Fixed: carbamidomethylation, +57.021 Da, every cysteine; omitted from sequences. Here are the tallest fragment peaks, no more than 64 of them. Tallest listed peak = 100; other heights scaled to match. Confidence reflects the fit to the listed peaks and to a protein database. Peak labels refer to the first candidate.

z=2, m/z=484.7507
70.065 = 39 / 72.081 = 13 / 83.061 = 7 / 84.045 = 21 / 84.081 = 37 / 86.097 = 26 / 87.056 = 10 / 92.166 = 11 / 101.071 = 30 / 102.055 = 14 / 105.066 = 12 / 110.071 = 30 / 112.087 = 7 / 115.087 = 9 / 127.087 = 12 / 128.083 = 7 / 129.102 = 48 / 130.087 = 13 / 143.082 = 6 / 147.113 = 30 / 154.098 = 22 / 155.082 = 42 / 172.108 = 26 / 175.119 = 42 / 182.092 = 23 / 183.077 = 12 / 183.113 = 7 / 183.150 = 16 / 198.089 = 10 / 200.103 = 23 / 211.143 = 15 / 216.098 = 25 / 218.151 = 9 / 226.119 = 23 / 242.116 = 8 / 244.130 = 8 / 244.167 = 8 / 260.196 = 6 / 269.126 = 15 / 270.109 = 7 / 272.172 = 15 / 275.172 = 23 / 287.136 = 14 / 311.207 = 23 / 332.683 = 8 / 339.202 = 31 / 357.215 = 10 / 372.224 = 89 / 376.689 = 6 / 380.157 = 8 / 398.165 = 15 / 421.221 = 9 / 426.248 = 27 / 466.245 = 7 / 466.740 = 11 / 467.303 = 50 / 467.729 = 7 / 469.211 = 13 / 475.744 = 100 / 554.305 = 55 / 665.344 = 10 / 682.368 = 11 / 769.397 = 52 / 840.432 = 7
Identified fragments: 70.065 (immonium P) | 84.045 (immonium Q-NH3) | 101.071 (a1) | 112.087 (immonium R-NH3) | 127.087 (internal-GP-CO) | 155.082 (internal-GP) | 172.108 (a2) | 175.119 (y1) | 182.092 (b2-H2O) | 183.077 (b2-NH3) | 198.089 (internal-SQ-H2O) | 200.103 (b2) | 216.098 (internal-SQ) | 226.119 (internal-AGP) | 269.126 (b3-H2O) | 270.109 (b3-NH3) | 272.172 (y2) | 287.136 (b3) | 376.689 (y8-NH3 2+) | 398.165 (b4-NH3) | 426.248 (y4) | 466.245 (y5-NH3) | 469.211 (b5-NH3) | 475.744 (p-H2O 2+) | 554.305 (y6) | 665.344 (y7-NH3) | 682.368 (y7) | 769.397 (y8) | 840.432 (y9)
Assignment: QASQAGPGPR
P(correct): 99%
Alternatives: nothing close
Modified residues: none
Chemical formula: C39H65N15O14
Monoisotopic mass: 967.4835 Da
Explained intensity: 52%
Protein: Synapsin-1 (Syn1, O88935)
Neutral mass: 967.487 Da
Residues whose order the peaks leave open: A5-G6, P7-G8

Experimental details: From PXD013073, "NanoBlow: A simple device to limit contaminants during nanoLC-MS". Origin (species): Mus musculus. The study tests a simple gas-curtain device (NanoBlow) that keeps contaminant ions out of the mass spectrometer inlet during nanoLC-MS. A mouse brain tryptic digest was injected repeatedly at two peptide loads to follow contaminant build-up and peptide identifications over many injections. Sample conditions: material: brain tryptic digest; dose: 500 ng peptide injected. The proteins had been digested by trypsin. Tandem mass spectra were obtained on Q Exactive by means of HCD fragmentation.